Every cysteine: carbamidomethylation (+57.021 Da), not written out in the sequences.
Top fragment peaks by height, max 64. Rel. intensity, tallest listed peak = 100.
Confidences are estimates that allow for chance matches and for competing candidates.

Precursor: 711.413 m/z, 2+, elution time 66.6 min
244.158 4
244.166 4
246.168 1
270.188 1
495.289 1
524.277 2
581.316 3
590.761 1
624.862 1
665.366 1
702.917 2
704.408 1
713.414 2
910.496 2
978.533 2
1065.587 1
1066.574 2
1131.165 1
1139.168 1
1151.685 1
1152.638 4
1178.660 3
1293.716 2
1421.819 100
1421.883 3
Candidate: LRELVFGYSLPK
Certainty: 90%
PTMs: none
Chemical formula: C68H108N16O17
Intensity explained: 84%
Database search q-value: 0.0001
Protein match: SusC-like TonB-dependent receptor (Fjoh_2043, A5FI95)
Location: 954-965
Observed mass: 1420.811 Da
Order taken from the database: L1-R2, E3-L4, V5-Y8, P11-K12
Identified fragments: 244.166: y_2+, 270.188: b_2+, 495.289: b_4-NH3+, 524.277: b_9-H2O++, 581.316: b_10-NH3++, 910.496: y_8+, 978.533: b_8+, 1065.587: b_9+, 1152.638: y_10+, 1178.660: b_10+, 1421.819: p+

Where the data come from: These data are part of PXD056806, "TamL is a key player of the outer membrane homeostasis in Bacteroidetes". Material from Flavobacterium johnsoniae was analysed. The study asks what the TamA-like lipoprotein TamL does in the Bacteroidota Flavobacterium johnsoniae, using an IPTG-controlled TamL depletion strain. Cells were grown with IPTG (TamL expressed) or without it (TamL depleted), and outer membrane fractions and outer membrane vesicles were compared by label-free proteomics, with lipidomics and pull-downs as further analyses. Digestion: trypsin. Instrument for these spectra: timsTOF Pro.